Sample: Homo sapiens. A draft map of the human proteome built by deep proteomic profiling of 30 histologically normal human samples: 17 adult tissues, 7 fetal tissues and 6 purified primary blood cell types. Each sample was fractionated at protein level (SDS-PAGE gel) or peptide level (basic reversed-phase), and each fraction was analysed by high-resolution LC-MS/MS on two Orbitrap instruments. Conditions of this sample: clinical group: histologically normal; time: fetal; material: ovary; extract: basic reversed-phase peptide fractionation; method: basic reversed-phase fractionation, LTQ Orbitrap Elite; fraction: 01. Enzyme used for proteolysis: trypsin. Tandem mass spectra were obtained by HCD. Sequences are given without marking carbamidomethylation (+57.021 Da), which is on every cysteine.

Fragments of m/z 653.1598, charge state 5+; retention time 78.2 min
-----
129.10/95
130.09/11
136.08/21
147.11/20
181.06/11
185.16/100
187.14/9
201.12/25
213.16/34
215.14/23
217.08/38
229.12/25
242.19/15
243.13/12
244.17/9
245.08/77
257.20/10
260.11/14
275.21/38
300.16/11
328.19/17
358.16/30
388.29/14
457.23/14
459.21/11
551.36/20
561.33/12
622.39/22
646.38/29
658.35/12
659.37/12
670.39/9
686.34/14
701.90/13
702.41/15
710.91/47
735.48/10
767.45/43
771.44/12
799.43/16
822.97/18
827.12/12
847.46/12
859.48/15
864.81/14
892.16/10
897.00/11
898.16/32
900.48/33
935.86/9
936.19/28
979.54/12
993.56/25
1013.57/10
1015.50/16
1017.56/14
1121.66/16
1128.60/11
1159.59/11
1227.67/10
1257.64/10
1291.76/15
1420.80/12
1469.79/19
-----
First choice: VLDELTLARTDLEMQIEGLKEELAYLKK
ID confidence: almost certain, 99%
Modifications: none
Calculated monoisotopic mass: 3260.7578 Da
Precursor mass error: +1.5 ppm
Intensity explained: 79%
Cleavages seen: 16 of 27
From protein: Keratin, type I cytoskeletal 19 (KRT19, P08727)
Species: Homo sapiens
Residues the ladder does not order: V1-L2, T6-E13, M14-Q15, G18-L19
Fragment matches:
  129.10 y(1)-H2O+
  130.09 y(1)-NH3+
  136.08 imm Y
  147.11 y(1)+
  185.16 a(2)+
  187.14 internal-LT-CO
  201.12 internal-LD-CO
  213.16 b(2)+
  215.14 internal-LT
  217.08 internal-TD
  229.12 internal-LD
  242.19 internal-LK
  243.13 internal-EL
  245.08 internal-DE
  257.20 y(2)-H2O+
  260.11 internal-MQ
  275.21 y(2)+
  300.16 internal-IEG
  328.19 b(3)+
  358.16 internal-LDE
  388.29 y(3)+
  457.23 b(4)+
  459.21 internal-DELT
  551.36 y(4)+
  561.33 y(9)++
  622.39 y(5)+
  646.38 y(11)++
  701.90 y(12)-H2O++
  702.41 y(12)-H2O++ isotope
  710.91 y(12)++
  735.48 y(6)+
  767.45 y(13)++
  822.97 y(14)-NH3++
  897.00 y(15)++
  898.16 y(23)+++
  935.86 y(24)+++
  936.19 y(24)+++ isotope
  993.56 y(8)+
  1121.66 y(9)+
  1291.76 y(11)+
  1420.80 y(12)+
  1469.79 b(13)+